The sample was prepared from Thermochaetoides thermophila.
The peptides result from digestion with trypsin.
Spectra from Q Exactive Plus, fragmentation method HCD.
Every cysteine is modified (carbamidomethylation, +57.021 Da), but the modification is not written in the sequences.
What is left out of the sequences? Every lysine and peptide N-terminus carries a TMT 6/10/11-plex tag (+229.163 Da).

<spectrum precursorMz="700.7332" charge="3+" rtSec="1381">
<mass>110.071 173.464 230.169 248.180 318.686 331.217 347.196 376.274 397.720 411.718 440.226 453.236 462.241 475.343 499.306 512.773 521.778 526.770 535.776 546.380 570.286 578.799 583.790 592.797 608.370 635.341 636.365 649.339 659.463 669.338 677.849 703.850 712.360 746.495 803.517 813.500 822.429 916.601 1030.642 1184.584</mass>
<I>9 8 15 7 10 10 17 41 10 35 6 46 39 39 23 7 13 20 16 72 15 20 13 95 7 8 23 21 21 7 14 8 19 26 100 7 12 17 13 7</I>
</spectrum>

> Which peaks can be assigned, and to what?
376.27: y_1, 475.34: y_2, 546.38: y_3, 659.46: y_4, 746.50: y_5, 803.52: y_6, 916.60: y_7, 1030.64: y_8, 331.22: b_1, 499.31: b_3, 636.37: b_4, 318.69: b_4^2, 347.20: b_5^2, 822.43: b_6, 411.72: b_6^2, 462.24: b_7^2, 535.78: b_8^2, 1184.58: b_9, 592.80: b_9^2, 649.34: b_10^2, 677.85: b_11^2, 453.24: b_7-H2O^2, 526.77: b_8-H2O^2, 583.79: b_9-H2O^2, 669.34: b_11-NH3^2, 712.36: b_12-H2O^2, 608.37: a_4, 110.07: H immonium, 230.17: cleaved tag

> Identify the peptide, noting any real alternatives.
TPAHGETFNIGSIAVK - almost certain

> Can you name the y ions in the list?
y1, y2, y3, y4, y5, y6, y7 and y8.

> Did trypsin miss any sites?
The peptide contains none.

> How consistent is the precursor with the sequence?
The calculated m/z comes out at 700.7333, for an error of -0.1 ppm.

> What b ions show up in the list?
b1, b3, b4, b5, b6, b7, b8, b9, b10 and b11.